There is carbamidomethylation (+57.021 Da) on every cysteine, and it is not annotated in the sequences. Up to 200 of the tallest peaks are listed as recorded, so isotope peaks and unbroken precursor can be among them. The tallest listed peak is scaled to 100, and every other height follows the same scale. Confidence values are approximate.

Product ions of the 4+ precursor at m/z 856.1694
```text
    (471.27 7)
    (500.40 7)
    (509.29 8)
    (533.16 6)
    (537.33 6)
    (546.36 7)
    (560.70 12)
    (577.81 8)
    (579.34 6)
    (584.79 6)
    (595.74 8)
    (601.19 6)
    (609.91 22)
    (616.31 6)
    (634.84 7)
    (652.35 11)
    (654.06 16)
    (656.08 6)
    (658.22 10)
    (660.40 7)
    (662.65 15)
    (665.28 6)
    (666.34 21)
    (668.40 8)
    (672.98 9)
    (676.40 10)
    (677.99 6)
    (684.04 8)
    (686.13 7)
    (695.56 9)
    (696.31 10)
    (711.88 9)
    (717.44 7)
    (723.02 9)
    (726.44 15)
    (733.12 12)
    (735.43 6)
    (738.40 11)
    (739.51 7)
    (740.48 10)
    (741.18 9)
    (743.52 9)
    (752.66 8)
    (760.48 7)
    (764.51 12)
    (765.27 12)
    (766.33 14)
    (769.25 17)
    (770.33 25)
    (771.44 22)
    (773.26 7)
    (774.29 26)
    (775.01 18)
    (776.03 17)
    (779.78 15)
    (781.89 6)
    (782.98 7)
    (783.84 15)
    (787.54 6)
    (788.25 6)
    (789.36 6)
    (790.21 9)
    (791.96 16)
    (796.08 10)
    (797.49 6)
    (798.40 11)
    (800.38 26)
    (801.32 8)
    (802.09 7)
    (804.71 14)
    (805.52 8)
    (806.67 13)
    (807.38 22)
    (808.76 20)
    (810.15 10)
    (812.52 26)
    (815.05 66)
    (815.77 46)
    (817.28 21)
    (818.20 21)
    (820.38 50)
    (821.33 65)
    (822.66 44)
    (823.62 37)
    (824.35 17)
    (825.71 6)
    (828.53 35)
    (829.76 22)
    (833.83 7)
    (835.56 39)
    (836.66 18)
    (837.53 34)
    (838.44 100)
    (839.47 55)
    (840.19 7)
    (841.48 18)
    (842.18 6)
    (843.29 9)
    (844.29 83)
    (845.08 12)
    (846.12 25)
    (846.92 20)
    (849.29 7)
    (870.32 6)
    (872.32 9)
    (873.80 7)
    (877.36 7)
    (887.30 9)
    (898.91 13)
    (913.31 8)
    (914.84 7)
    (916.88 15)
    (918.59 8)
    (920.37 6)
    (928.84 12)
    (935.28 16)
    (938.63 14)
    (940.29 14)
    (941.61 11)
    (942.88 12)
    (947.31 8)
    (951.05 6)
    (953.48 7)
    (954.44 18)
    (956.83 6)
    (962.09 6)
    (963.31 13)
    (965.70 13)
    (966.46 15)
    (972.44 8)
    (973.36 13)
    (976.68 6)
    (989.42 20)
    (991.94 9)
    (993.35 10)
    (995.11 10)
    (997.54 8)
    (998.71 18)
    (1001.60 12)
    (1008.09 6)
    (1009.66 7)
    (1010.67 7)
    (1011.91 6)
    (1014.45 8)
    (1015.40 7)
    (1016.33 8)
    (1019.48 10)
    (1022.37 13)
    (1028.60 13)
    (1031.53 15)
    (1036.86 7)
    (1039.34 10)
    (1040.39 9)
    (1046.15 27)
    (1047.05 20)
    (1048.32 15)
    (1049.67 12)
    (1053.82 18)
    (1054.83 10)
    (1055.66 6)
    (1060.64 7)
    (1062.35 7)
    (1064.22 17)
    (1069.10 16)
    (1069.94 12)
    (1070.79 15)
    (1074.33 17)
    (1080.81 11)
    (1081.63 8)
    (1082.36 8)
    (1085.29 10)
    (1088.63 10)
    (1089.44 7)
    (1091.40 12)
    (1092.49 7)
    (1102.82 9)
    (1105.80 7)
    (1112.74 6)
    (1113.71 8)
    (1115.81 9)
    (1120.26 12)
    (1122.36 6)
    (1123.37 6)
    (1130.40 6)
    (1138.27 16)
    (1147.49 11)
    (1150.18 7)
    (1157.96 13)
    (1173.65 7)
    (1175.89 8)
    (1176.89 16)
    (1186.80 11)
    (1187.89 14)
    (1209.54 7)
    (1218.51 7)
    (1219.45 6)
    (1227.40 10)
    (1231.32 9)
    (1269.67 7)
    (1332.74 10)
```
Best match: VPFEFYGTNYIFSVNQALLEGQESSTPLDR (90%)
Modified residues: none; Calculated mass: 3420.6514 Da; Mass error: -0.8 ppm; Explained intensity: 3%; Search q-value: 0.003; Order not shown by the fragments: V1-F12, S13-N15, Q16-T26, P27-R30
Identified fragments: 500.40 -> y4 | 822.66 -> y15²⁺ | 972.44 -> y18²⁺ | 1046.15 -> y19²⁺ or b18²⁺ | 1102.82 -> y20²⁺ or b19²⁺

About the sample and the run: Digestion was done with trypsin. Acquired with CID fragmentation. Fragment masses are of low resolution, good to about 0.5 m/z.